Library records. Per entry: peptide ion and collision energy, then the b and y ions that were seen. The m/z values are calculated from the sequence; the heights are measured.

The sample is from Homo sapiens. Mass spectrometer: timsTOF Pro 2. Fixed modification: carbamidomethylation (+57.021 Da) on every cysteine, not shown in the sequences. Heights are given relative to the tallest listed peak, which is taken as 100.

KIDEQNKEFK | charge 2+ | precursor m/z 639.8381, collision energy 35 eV
357.213 100 b3
551.319 76 y4
793.420 52 y6
922.463 69 y7
985.495 67 b8
1037.490 88 y8
1132.563 91 b9
1150.574 88 y9

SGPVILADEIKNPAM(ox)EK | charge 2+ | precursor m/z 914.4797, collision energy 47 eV
591.281 83 y5
638.387 70 b7
705.324 83 y6
946.503 100 y8
995.541 14 b10
1261.609 79 y11

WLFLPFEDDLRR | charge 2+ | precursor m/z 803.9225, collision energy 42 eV
300.171 40 b2
444.304 100 y3
447.239 17 b3
559.331 41 y4
657.376 46 b5
803.401 27 y6
804.444 91 b6
1047.522 80 y8
1048.514 55 b8
1160.606 28 y9
1307.674 34 y10